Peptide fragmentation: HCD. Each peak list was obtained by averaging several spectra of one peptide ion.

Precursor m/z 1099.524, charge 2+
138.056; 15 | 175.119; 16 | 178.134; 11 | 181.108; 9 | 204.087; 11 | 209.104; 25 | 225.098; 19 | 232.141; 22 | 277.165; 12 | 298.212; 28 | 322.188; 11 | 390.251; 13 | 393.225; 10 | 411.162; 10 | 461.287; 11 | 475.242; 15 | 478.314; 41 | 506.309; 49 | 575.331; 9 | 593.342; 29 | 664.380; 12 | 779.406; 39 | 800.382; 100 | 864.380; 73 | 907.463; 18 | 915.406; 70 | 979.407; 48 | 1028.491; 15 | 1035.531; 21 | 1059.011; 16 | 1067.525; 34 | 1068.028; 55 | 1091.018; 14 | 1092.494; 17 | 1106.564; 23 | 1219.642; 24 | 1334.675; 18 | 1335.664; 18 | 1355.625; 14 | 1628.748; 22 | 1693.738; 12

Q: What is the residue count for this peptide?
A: 21 residues long.

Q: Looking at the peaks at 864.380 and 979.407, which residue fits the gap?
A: Difference 115.027, in line with asparagine (N) with deamidation (residue mass 115.027).

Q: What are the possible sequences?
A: LAIAHSADQQALN(+0.98)GGQM(+15.99)GWGR 0.99

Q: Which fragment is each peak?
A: y1 (175.12) | int. AH-28 (181.11) | int. AH (209.10) | int. HS (225.10) | y2 (232.14) | b3 (298.21) | int. IAH (322.19) | int. AIAH (393.23) | int. HSAD (411.16) | y4 (475.24) | a5 (478.31) | b5 (506.31) | b6-18 (575.33) | b6 (593.34) | b7 (664.38) | b8 (779.41) | y8-64 (800.38) | y8 (864.38) | b9 (907.46) | y17^2 (915.41) | y9 (979.41) | y10-64 (1028.49) | b10 (1035.53) | prec-64^2 (1067.53) | prec-64^2 M+1 (1068.03) | prec-17^2 (1091.02) | y10 (1092.49) | b11 (1106.56) | b12 (1219.64) | b13 (1334.68) | b13 M+1 (1335.66) | y16-64 (1628.75)

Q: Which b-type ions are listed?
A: b3, b5, b6, b7, b8, b9, b10, b11, b12 and b13.

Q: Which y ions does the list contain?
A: y1, y2, y4, y8, y9, y10 and y17.

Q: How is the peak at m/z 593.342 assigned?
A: The identity of the m/z 593.342 peak is b6: the first 6 residues (LAIAHS), charge 1+.